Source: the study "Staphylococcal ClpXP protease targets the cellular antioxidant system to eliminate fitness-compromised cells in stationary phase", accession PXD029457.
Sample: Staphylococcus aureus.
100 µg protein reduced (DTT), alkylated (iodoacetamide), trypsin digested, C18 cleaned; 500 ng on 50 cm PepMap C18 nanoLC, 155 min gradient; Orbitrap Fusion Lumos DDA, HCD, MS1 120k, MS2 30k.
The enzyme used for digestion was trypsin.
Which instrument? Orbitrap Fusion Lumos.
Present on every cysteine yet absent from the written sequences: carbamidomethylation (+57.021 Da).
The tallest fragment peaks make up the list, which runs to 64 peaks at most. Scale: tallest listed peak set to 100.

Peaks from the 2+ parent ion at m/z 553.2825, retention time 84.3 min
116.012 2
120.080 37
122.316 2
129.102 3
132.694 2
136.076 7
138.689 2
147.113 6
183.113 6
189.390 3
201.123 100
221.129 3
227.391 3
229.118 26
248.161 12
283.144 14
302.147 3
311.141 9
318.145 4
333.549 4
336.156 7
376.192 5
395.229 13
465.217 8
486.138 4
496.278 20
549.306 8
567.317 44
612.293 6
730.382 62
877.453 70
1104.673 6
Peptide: DLFYATFTK
Probability: 99%
Runners-up: none in contention
Monoisotopic mass: 1104.5492 Da | Error: +1.2 ppm | Share of listed intensity explained: 89% | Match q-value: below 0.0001 | Protein: 2,3-bisphosphoglycerate-independent phosphoglycerate mutase (gpmI, P64269) | Protein positions: 283-291 | Measured neutral mass: 1104.550 Da
Fragment assignments:
mz,ion
147.113,y1
248.161,y2
395.229,y3
496.278,y4
567.317,y5
730.382,y6
877.453,y7
229.118,b2
376.192,b3
129.102,y1-H2O
549.306,y5-H2O
201.123,a2
283.144,internal-FY-CO
311.141,internal-FY
318.145,internal-YAT-H2O
336.156,internal-YAT
120.080,imm F
136.076,imm Y